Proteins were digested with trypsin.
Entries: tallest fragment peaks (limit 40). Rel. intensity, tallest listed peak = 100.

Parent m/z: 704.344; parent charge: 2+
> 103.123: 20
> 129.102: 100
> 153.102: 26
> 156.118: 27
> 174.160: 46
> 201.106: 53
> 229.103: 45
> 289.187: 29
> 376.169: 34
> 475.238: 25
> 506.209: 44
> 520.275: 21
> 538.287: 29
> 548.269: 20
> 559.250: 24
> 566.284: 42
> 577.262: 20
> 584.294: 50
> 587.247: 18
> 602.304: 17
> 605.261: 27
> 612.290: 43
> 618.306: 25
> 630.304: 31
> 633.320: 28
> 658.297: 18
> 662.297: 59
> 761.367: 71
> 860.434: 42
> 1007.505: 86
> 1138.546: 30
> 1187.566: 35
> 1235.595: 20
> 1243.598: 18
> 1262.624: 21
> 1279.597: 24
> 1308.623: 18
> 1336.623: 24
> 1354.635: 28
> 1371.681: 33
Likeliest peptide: TAPMFVVGVN(deam)EDK
Estimated probability: 90%
Close rivals: nothing close
Modifications: deamidation on N10
Matched intensity: 39%
Backbone bonds with an ion: 7 of 12
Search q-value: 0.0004
Measured neutral mass: 1406.673 Da
Order not fixed by the main ion series: T1-A2, G8-V9, N10-K13
Peak labels: {"129.102": "y1-H2O", "376.169": "int(PMF)", "475.238": "int(PMFV)", "506.209": "y4", "618.306": "y11 2+", "662.297": "y6", "761.367": "y7", "860.434": "y8", "1007.505": "y9", "1138.546": "y10", "1235.595": "y11"}